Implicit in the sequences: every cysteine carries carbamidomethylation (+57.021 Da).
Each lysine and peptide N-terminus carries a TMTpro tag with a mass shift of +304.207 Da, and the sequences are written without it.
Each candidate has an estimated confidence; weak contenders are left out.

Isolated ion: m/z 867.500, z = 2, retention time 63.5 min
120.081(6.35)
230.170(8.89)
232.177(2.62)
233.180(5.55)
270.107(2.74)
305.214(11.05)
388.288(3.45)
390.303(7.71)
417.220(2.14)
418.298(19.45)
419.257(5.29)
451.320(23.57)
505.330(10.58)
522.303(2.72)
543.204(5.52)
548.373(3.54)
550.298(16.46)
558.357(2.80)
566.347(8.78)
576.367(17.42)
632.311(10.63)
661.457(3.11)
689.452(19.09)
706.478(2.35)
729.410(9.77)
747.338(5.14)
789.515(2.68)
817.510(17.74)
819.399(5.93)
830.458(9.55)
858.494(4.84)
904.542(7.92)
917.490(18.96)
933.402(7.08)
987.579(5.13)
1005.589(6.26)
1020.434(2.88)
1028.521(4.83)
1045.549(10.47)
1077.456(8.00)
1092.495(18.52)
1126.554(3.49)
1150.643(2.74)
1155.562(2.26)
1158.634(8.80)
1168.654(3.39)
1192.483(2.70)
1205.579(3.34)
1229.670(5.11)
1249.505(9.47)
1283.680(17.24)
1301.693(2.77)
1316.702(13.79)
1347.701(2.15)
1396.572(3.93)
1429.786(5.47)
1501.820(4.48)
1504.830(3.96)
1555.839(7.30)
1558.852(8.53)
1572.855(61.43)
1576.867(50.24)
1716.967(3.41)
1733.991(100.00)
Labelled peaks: 305.21 -> whole tag | 390.30 -> a1 | 418.30 -> b1 | 451.32 -> y1 | 505.33 -> b2 | 548.37 -> a3 | 558.36 -> b3-H2O | 566.35 -> y2 | 576.37 -> b3 | 661.46 -> a4 | 689.45 -> b4 | 729.41 -> y3 | 789.52 -> a5 | 817.51 -> b5 | 830.46 -> y4 | 858.49 -> precursor-H2O²⁺ | 904.54 -> b6 | 917.49 -> y5 | 987.58 -> b7-H2O | 1005.59 -> b7 | 1028.52 -> y6-NH3 | 1045.55 -> y6 | 1150.64 -> b8-H2O | 1158.63 -> y7 | 1168.65 -> b8 | 1229.67 -> y8 | 1283.68 -> b9 | 1316.70 -> y9 | 1733.99 -> precursor
Best match: LSALQSTYDK
Chance of being right: 99%
Modified residues: only the fixed ones
Chemical formula: C65[13C]14H130N14[15N]4O24
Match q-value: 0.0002
From protein: Early endosome antigen 1 (Eea1, A0A8I6AIN6)
Organism: Rattus norvegicus
Observed mass: 1732.985 Da
Order not shown by the fragments: none
Probable second peptide in the scan: NMPGDSADLFGDGSGEDGSAANGR, charge 3, m/z 867.72; its peaks: 417.22 -> y4 | 550.30 -> b2 | 632.31 -> y7 | 747.34 -> y8 | 819.40 -> b5 | 933.40 -> y10 | 1020.43 -> y11 | 1077.46 -> y12 | 1092.50 -> b8 | 1192.48 -> y13 | 1205.58 -> b9 | 1249.51 -> y14 | 1396.57 -> y15

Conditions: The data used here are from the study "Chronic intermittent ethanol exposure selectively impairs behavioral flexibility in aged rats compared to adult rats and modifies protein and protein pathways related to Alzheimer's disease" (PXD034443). Species of origin: Rattus norvegicus. Sample details: material: hippocampus; time: aged (70 weeks old at start); tmt mix: ethanol gavage and water gavage rats; fraction: 11. Enzyme: trypsin. Data were collected on Q Exactive HF.